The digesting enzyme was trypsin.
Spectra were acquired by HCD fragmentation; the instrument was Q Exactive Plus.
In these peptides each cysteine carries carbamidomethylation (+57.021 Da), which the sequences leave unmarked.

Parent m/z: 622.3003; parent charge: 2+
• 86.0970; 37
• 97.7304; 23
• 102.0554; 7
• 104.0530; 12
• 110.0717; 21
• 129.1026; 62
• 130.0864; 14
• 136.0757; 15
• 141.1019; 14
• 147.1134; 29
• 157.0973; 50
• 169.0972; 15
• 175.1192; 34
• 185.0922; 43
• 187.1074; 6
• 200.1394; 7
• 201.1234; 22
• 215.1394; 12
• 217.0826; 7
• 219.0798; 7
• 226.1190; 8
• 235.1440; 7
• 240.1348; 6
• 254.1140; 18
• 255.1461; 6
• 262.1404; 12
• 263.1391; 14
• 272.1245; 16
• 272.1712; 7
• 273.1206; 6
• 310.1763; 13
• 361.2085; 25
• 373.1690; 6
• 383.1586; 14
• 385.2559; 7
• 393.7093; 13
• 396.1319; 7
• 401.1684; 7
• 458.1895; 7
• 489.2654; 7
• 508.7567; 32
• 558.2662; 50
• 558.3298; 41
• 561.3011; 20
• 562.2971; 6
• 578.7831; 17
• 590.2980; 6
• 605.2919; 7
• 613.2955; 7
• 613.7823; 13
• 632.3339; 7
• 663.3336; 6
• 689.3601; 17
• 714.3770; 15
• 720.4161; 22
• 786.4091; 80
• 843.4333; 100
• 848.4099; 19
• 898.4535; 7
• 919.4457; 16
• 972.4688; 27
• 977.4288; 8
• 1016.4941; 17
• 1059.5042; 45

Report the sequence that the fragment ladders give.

In neutral form, the 2+ precursor at m/z 622.3003 has a mass of 1242.586 Da.

The y series goes from the C-terminus, and its starting value is water plus a proton (19.018):
y1 175.1192: +156.1014 = R
y2 272.1712: +97.0520 = P
y(n) 561.3011: +289.1299 = a gap of unknown composition
y(n) 632.3339: +71.0328 = A
y(n) 689.3601: +57.0262 = G
y(n) 786.4091: +97.0490 = P
y(n) 843.4333: +57.0242 = G
y(n) 972.4688: +129.0355 = E
y(n) 1059.5042: +87.0354 = S
From the end of the y ladder to the whole peptide (MH+): 184.09 = possibly P + S (order not shown)

Here is the b series, read from the N-terminus and starting from a proton (1.007):
b2 185.0922: +184.0849 = possibly P + S (order not shown)
b3 272.1245: +87.0323 = S
b4 401.1684: +129.0439 = E
b5 458.1895: +57.0211 = G

So far the sequence reads (184.0849 Da)SEGPGA(289.1299 Da)PR, with masses in place of the unread parts.

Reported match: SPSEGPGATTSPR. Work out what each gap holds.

184.0849: SP, 184.085 by calculation
289.1299: TTS, 289.127 by calculation
Whole peptide: calculated 1242.584 Da, measured 1242.586.

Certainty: 99%
Assignments: y1 +R 175.1192 | y2 +P 272.1712 | y5 +TTS 561.3011 | y6 +A 632.3339 | y7 +G 689.3601 | y8 +P 786.4091 | y8++ 393.7093 | y9 +G 843.4333 | y10 +E 972.4688 | y11 +S 1059.5042 | y12++ +P 578.7831 | b2 +SP 185.0922 | b3 +S 272.1245 | b4 +E 401.1684 | b5 +G 458.1895 | y2-NH3 255.1461 | b3-H2O 254.1140 | b4-H2O 383.1586 | a2 157.0973 | a4 373.1690 | precursor-H2O++ 613.2955 | precursor-NH3++ 613.7823 | int SE 217.0826 | int PGA 226.1190 | E immonium 102.0554